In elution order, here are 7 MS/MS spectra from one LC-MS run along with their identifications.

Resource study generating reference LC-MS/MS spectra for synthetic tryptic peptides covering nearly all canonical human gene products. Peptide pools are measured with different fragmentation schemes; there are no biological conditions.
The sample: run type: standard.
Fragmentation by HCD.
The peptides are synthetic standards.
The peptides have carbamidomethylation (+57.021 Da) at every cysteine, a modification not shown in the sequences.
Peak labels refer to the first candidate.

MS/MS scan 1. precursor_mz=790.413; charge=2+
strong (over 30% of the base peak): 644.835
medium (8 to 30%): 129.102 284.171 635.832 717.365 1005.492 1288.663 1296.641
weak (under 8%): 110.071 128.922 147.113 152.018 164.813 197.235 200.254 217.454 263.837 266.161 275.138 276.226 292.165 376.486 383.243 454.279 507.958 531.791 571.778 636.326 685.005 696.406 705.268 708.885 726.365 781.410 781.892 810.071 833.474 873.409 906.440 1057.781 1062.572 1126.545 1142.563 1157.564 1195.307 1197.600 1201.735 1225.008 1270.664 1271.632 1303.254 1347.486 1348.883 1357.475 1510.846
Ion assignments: y_1 at 147.113, y_2 at 284.171, y_3 at 383.243, y_4 at 454.279, y_6 at 696.406, y_7 at 833.474, y_9 at 1062.572, y_9^2 at 531.791, y_11 at 1288.663, y_11^2 at 644.835, y_12^2 at 708.885, b_2 at 292.165, b_9 at 1126.545, b_10 at 1197.600, b_11 at 1296.641, b_12^2 at 717.365, y_1-H2O at 129.102, y_2-H2O at 266.161, y_11-H2O at 1270.664, y_11-NH3 at 1271.632, y_11-H2O^2 at 635.832, y_11-NH3^2 at 636.326, b_2-NH3 at 275.138, parent-H2O^2 at 781.410, parent-NH3^2 at 781.892, imm. H at 110.071
Leading candidate: YKPETQHELAVHK
Est. probability: 99%
Theoretical neutral mass: 1578.8154 Da
Intensity explained: 77%

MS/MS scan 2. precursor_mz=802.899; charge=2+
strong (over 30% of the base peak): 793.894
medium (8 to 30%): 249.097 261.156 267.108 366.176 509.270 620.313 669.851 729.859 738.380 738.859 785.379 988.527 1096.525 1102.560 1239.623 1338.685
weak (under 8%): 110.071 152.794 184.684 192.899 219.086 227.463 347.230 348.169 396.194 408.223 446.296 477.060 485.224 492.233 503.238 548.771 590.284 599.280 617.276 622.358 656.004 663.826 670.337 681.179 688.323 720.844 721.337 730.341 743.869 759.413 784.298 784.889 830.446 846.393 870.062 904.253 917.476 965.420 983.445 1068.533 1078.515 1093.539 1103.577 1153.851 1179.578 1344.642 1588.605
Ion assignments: y_2 at 261.156, y_3 at 408.223, y_4 at 509.270, y_5 at 622.358, y_6 at 759.413, y_7 at 830.446, y_8 at 917.476, y_9 at 988.527, y_10 at 1102.560, y_11 at 1239.623, y_11^2 at 620.313, y_12 at 1338.685, y_12^2 at 669.851, y_13^2 at 738.380, b_2 at 267.108, b_3 at 366.176, b_4 at 503.238, b_5 at 617.276, b_6 at 688.323, b_8 at 846.393, b_9 at 983.445, b_9^2 at 492.233, b_10 at 1096.525, b_10^2 at 548.771, b_11^2 at 599.280, b_12 at 1344.642, b_13^2 at 729.859, b_2-H2O at 249.097, b_3-H2O at 348.169, b_4-H2O at 485.224, b_9-H2O at 965.420, b_10-H2O at 1078.515, b_11-H2O at 1179.578, b_11-H2O^2 at 590.284, b_12-H2O^2 at 663.826, b_13-H2O^2 at 720.844, b_13-NH3^2 at 721.337, a_10 at 1068.533, parent-H2O^2 at 793.894, imm. H at 110.071
Leading candidate: EHVHNASAHLTFNK
Est. probability: 99%
Theoretical neutral mass: 1603.7855 Da
Intensity explained: 81%

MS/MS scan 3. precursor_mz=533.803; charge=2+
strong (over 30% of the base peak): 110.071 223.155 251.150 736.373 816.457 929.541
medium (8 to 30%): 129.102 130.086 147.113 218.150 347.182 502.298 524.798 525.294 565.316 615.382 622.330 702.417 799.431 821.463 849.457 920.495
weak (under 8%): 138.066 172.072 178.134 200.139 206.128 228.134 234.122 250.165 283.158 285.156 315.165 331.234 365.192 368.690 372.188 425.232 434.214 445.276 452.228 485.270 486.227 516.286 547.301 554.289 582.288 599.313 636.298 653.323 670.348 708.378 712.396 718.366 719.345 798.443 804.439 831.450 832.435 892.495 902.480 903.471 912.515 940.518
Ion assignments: y_1 at 147.113, y_2 at 218.150, y_3 at 331.234, y_4 at 445.276, y_5 at 502.298, y_6 at 615.382, y_7 at 702.417, y_8 at 816.457, y_9 at 929.541, b_2 at 251.150, b_3 at 365.192, b_4 at 452.228, b_5^2 at 283.158, b_6 at 622.330, b_7 at 736.373, b_7^2 at 368.690, b_8 at 849.457, b_8^2 at 425.232, b_9 at 920.495, y_1-H2O at 129.102, y_1-NH3 at 130.086, y_2-H2O at 200.139, y_5-NH3 at 485.270, y_8-H2O at 798.443, y_8-NH3 at 799.431, y_9-NH3 at 912.515, b_3-H2O at 347.182, b_4-H2O at 434.214, b_5-H2O at 547.301, b_7-H2O at 718.366, b_7-NH3 at 719.345, b_8-H2O at 831.450, b_8-NH3 at 832.435, b_9-H2O at 902.480, b_9-NH3 at 903.471, a_2 at 223.155, a_7 at 708.378, a_8 at 821.463, a_9 at 892.495, parent-H2O^2 at 524.798, parent-NH3^2 at 525.294, int GN at 172.072, int LN at 228.134, int LGN at 285.156, int LNS at 315.165, int NSLG at 372.188, imm. H at 110.071
Leading candidate: HLNSLGNLAK
Est. probability: 99%
Theoretical neutral mass: 1065.5931 Da
Intensity explained: 92%

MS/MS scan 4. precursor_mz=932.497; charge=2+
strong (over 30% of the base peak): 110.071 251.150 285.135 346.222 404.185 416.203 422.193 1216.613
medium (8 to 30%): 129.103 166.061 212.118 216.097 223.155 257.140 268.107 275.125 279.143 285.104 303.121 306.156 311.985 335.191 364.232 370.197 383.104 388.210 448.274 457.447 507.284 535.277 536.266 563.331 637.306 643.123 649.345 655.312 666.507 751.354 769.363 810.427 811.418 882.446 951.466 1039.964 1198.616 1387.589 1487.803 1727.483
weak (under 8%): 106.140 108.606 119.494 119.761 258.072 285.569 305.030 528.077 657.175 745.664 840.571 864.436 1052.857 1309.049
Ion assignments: y_3 at 335.191, y_4 at 448.274, y_7 at 810.427, y_11 at 1216.613, b_2 at 285.135, b_3 at 422.193, b_4 at 535.277, y_1-H2O at 129.103, y_11-H2O at 1198.616, b_3-H2O at 404.185, a_2 at 257.140, int TN at 216.097, int HL-CO at 223.155, int HL at 251.150, int HH at 275.125, int PAH at 306.156, int HLI at 364.232, int HHL at 388.210, imm. H at 110.071
Leading candidate: FHHLIPAHTFTNISTK
Est. probability: 90%
Theoretical neutral mass: 1862.9792 Da
Intensity explained: 55%

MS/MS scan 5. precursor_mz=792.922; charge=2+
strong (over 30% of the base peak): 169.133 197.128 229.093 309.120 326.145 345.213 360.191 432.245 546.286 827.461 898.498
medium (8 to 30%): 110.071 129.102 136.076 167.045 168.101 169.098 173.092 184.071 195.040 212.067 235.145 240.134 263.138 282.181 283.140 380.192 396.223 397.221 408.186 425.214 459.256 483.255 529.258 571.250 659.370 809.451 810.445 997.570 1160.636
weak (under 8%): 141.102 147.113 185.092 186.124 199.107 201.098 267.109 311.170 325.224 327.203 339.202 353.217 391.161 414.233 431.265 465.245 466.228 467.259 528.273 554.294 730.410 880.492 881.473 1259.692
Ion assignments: y_1 at 147.113, y_3 at 345.213, y_4 at 432.245, y_5 at 546.286, y_6 at 659.370, y_7 at 730.410, y_8 at 827.461, y_8^2 at 414.233, y_9 at 898.498, y_10 at 997.570, y_11 at 1160.636, y_12 at 1259.692, b_2 at 229.093, b_3 at 326.145, b_4 at 425.214, y_1-H2O at 129.102, y_3-H2O at 327.203, y_5-H2O at 528.273, y_5-NH3 at 529.258, y_8-H2O at 809.451, y_9-H2O at 880.492, y_9-NH3 at 881.473, b_2-NH3 at 212.067, b_3-NH3 at 309.120, b_4-NH3 at 408.186, b_5-NH3 at 571.250, a_2 at 201.098, a_4 at 397.221, int AP-CO at 141.102, int AP at 169.098, int PV-CO at 169.133, int SP at 185.092, int PV at 197.128, int PT at 199.107, int VY-CO at 235.145, int APA at 240.134, int VY at 263.138, int PAI at 282.181, int NPV at 311.170, int VAPA at 339.202, int APAI at 353.217, int PVY at 360.191, int PAIN at 396.223, int PVYV at 459.256, int PAINS at 483.255, imm. Y at 136.076
Leading candidate: NNPVYVAPAINSPTK
Est. probability: 99%
Theoretical neutral mass: 1583.8308 Da
Intensity explained: 85%

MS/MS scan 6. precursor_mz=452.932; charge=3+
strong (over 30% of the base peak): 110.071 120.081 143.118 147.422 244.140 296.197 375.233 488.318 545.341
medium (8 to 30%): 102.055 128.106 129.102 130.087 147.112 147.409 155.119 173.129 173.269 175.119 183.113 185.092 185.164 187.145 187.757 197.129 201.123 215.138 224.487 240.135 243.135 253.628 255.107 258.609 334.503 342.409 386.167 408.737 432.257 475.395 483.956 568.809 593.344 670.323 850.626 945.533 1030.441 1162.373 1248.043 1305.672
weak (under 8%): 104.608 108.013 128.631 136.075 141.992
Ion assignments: y_1 at 175.119, y_3 at 375.233, y_4 at 488.318, y_5 at 545.341, b_2 at 201.123, y_2-H2O at 244.140, b_2-H2O at 183.113, b_3-H2O at 296.197, a_2 at 173.129, int VGDN at 386.167
Leading candidate: VTIVGDNLGLLSR
Est. probability: 90%
Theoretical neutral mass: 1355.7773 Da
Intensity explained: 34%

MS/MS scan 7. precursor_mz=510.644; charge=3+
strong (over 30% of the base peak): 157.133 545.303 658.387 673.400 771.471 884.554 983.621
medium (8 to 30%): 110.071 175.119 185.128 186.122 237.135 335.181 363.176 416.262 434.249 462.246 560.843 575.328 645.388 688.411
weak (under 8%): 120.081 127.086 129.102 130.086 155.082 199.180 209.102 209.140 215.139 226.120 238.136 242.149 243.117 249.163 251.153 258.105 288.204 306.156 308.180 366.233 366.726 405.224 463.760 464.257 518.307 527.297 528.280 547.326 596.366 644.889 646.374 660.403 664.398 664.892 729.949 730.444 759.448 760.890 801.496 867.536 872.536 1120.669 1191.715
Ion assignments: y_1 at 175.119, y_2 at 288.204, y_3 at 416.262, y_4 at 545.303, y_5 at 658.387, y_6 at 771.471, y_7 at 884.554, y_8 at 983.621, y_9 at 1120.669, y_9^2 at 560.843, y_10 at 1191.715, y_10^2 at 596.366, y_11^2 at 644.889, y_12^2 at 673.400, y_13^2 at 729.949, b_2 at 185.128, b_3 at 242.149, b_7 at 646.374, b_8 at 759.448, b_9 at 872.536, y_4-H2O at 527.297, y_4-NH3 at 528.280, y_7-NH3 at 867.536, y_12-H2O^2 at 664.398, y_12-NH3^2 at 664.892, a_2 at 157.133, int GP-CO at 127.086, int GP at 155.082, int AH at 209.102, int HV-CO at 209.140, int GPA at 226.120, int HV at 237.135, int PAH at 306.156, int GPAH at 363.176, int PAHV at 405.224, int PAHVL at 518.307, imm. H at 110.071, y_11^2 iso1 at 645.388, y_13^2 iso1 at 730.444
Leading candidate: ALGPAHVLLLEQLR
Est. probability: 99%
Theoretical neutral mass: 1528.9089 Da
Intensity explained: 79%